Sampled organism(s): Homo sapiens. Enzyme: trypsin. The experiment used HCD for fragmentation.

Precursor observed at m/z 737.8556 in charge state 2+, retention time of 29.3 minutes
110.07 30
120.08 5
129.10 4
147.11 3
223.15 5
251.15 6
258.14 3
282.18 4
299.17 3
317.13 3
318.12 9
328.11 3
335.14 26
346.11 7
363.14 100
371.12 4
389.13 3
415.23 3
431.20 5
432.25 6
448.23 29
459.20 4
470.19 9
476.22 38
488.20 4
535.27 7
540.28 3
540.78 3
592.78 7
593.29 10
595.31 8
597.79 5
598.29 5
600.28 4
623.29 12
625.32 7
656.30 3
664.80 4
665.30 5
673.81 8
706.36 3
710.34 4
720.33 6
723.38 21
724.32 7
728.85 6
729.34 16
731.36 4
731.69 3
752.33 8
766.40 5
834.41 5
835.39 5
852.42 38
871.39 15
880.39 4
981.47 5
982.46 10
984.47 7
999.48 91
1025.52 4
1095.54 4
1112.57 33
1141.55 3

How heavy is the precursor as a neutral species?
It comes to 1473.697 Da, via (m/z − 1.00728) × 2.

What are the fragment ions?
147.11 (y1 +K) | 432.25 (y3 +RE) | 595.31 (y4 +Y) | 723.38 (y5 +Q) | 852.42 (y6 +E) | 999.48 (y7 +F) | 1112.57 (y8 +L) | 625.32 (y9²⁺ +H) | 363.14 (b3 +(-17.03)-QNH) | 476.22 (b4 +L) | 623.29 (b5 +F) | 752.33 (b6 +E) | 880.39 (b7 +Q) | 600.28 (b9²⁺ +YR) | 664.80 (b10²⁺ +E) | 129.10 (y1-H2O) | 258.14 (y2-H2O) | 415.23 (y3-NH3) | 834.41 (y6-H2O) | 835.39 (y6-NH3) | 981.47 (y7-H2O) | 982.46 (y7-NH3) | 1095.54 (y8-NH3) | 346.11 (b3-NH3) | 459.20 (b4-NH3) | 335.14 (a3) | 448.23 (a4) | 728.85 (parent-H2O²⁺) | 729.34 (parent-NH3²⁺) | 223.15 (internal HL-CO) | 251.15 (internal HL) | 110.07 (Imm-H) | 120.08 (Imm-F) | 665.30 (b10²⁺ 13C)

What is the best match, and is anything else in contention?
(-17.03)-QNHLFEQYREK (confident)

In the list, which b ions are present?
b3, b4, b5, b6, b7, b9 and b10.

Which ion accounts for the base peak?
That's b3 at m/z 363.14, in other words the first 3 residues (QNH), charge 1+.